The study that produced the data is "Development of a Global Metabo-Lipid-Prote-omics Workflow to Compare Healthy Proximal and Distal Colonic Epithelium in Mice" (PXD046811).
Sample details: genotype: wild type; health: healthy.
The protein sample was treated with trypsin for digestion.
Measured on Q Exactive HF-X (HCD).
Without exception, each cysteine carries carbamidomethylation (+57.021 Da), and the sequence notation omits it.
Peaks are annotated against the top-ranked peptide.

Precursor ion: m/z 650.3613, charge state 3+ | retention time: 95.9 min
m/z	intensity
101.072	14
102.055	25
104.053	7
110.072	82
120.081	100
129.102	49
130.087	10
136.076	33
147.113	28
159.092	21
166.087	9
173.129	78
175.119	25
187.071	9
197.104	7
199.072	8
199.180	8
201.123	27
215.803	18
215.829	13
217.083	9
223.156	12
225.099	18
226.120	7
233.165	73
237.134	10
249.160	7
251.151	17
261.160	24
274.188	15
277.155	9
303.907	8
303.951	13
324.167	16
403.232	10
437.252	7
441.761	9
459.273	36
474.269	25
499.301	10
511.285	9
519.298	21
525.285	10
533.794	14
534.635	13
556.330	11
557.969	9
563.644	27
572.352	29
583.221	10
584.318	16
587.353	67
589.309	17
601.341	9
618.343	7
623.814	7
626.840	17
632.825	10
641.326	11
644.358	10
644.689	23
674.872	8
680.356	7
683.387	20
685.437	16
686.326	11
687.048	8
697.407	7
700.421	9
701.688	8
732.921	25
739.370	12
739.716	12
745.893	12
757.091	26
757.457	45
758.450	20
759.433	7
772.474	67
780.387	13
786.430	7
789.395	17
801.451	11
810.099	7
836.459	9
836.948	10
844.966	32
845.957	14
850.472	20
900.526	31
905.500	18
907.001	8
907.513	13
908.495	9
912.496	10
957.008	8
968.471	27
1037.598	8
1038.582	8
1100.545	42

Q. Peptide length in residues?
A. 17 amino acid residues.

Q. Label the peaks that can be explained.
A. Imm-Q 101.072; Imm-H 110.072; Imm-F 120.081; y1 175.119; a2 233.165; b2 261.160; internal-SHV 324.167; internal-LSHV 437.252; y8-H2O^2 441.761; y4 459.273; y9^2 519.298; b9^2 525.285; y14^3 534.635; a5 556.330; y15^3 563.644; y5 572.352; b5 584.318; b10^2 589.309; y16^3 601.341; b11-H2O^2 623.814; y11^2 626.840; b11^2 632.825; prec-H2O^3 644.358; prec-NH3^3 644.689; y12-NH3^2 674.872; b12-H2O^2 680.356; y12^2 683.387; y6 685.437; b6 697.407; y13^2 732.921; y7 772.474; y14^2 801.451; y15-NH3^2 836.459; y15^2 844.966; y8 900.526; b8 912.496; y9 1037.598

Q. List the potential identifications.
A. FLSHVISQHQSLLGNIR (near certain, 99%)